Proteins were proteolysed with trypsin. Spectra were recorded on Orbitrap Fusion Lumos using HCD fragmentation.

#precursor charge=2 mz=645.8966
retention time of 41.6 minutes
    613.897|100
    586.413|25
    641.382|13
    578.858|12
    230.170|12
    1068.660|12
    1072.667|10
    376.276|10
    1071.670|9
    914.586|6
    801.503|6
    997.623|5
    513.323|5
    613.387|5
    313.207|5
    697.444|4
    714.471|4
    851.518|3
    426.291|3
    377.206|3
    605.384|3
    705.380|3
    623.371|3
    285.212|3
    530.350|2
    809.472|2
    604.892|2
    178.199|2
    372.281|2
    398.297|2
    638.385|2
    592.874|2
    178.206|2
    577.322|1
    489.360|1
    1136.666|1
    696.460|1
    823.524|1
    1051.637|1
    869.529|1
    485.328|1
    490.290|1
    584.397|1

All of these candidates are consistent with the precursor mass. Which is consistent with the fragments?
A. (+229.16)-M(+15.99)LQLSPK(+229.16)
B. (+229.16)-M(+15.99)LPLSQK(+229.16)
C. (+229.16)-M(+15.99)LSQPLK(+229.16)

Selected: C, (+229.16)-M(+15.99)LSQPLK(+229.16).

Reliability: near certain
Explained peaks:
230.170  whole tag
376.276  y1
377.206  b1
426.291  b2-CH4SO
489.360  y2
490.290  b2
513.323  b3-CH4SO
577.322  b3
586.413  y3
613.897  parent-CH4SO²⁺
641.382  b4-CH4SO
696.460  y4-H2O
697.444  y4-NH3
705.380  b4
714.471  y4
801.503  y5
851.518  b6-CH4SO
914.586  y6